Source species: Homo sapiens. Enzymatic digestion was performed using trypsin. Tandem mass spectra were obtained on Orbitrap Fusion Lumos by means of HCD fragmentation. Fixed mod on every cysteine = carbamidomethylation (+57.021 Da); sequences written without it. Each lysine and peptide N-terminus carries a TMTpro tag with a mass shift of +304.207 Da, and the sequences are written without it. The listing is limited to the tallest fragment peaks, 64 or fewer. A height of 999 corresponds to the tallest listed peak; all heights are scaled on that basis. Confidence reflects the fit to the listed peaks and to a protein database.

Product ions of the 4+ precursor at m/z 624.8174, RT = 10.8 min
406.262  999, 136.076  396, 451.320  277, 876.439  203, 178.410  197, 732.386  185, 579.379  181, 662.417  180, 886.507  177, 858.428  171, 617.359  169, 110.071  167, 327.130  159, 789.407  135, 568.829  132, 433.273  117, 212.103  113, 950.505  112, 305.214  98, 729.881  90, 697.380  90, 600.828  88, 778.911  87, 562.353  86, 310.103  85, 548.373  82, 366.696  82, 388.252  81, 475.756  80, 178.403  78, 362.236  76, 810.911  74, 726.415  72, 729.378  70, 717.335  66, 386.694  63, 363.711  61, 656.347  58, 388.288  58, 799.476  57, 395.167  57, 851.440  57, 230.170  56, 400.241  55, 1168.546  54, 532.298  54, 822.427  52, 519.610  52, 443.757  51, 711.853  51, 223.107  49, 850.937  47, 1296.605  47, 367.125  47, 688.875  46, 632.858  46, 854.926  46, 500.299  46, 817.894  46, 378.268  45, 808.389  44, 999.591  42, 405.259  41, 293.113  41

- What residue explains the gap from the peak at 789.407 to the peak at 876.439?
  The peaks are 87.032 apart, matching serine (S) with residue mass 87.032.

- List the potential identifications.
  TPNDGSYEQHISHM[Oxidation]QK, secure, 99%

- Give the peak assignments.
  y1 451.320, y2 579.379, y3 726.415, y3++ 363.711, y5 950.505, y5++ 475.756, y6++ 532.298, y7++ 600.828, y9++ 729.378, y10++ 810.911, b1 406.262, b3 617.359, b4 732.386, b5 789.407, b6 876.439, b8 1168.546, b9 1296.605, b10++ 717.335, y2-NH3 562.353, y3-CH4SO 662.417, y4-CH4SO 799.476, y5-CH4SO 886.507, y5-CH4SO++ 443.757, y6-CH4SO 999.591, y6-CH4SO++ 500.299, y7-CH4SO++ 568.829, y8-NH3++ 656.347, y9-CH4SO++ 697.380, y10-CH4SO++ 778.911, b6-H2O 858.428, b12-H2O++ 808.389, a1 378.268, internal PN 212.103, internal YE 293.113, internal PND 327.130, internal EQH 395.167, imm(H) 110.071, imm(Y) 136.076, cleaved tag 305.214, y9++ isotope 729.881

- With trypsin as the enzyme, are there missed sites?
  None present.

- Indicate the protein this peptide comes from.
  C2 domain-containing protein 5 (C2CD5, Q86YS7), residues 601 to 616.

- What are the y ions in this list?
  y1, y2, y3, y5, y6, y7, y9 and y10.

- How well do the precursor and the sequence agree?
  +1.8 ppm, based on a calculated m/z of 624.8163.